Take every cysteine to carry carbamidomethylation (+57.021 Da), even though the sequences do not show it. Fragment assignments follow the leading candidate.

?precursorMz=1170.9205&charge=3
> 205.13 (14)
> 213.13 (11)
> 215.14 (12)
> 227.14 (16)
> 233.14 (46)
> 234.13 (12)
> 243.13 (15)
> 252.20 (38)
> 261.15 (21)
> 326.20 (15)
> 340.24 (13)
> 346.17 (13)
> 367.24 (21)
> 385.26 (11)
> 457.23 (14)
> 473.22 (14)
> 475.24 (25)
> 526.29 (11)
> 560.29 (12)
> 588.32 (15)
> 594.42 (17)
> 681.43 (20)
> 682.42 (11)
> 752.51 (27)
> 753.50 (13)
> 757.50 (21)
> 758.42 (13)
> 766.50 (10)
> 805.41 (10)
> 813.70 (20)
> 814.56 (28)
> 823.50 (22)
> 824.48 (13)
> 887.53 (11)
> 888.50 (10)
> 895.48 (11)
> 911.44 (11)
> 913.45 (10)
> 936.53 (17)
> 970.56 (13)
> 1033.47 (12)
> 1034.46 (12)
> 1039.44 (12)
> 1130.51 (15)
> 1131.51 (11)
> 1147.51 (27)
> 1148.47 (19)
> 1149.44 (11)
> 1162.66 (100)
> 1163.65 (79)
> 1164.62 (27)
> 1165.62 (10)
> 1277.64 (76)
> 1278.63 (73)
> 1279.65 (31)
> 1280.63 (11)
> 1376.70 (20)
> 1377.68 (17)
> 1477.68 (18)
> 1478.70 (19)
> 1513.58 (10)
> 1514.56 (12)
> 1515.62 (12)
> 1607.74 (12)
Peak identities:
y2 +PK[Label:13C(6)15N(2)]: 252.20
y6: 594.42
y7 +S: 681.43
y8 +A: 752.51
y9 +A: 823.50
y10 +L: 936.53
y12 +PE: 1162.66
y13 +D: 1277.64
y14 +V: 1376.70
y15 +T: 1477.68
b2 +TM: 233.14
b3 +I: 346.17
b4 +E: 475.24
b5 +L: 588.32
b9: 1033.47
b10 +N: 1147.51
b13^2+ +PWT: 766.50
b2-H2O: 215.14
b4-H2O: 457.23
b10-NH3: 1130.51
b27-H2O^2+: 1478.70
a2: 205.13
a5: 560.29
y7 M+1: 682.42
y8 M+1: 753.50
y9 M+1: 824.48
b10-NH3 M+1: 1131.51
b10 M+1: 1148.47
y12 M+1: 1163.65
y13 M+1: 1278.63
y14 M+1: 1377.68
Shortlist:
* TMIELSDNENPWTIFLETVDPELAASGATLPK[Label:13C(6)15N(2)] (prob. 0.99)
Mods: a heavy SILAC label on K32 | Mass error: +0.8 ppm | Species: Homo sapiens | Observed mass: 3509.740 Da

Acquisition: organism=Homo sapiens. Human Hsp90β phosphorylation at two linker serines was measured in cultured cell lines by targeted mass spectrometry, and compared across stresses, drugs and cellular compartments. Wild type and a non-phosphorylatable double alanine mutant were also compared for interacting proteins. Source instrument: Orbitrap Fusion. Fragments were measured at unit resolution, so match them within 0.5 m/z.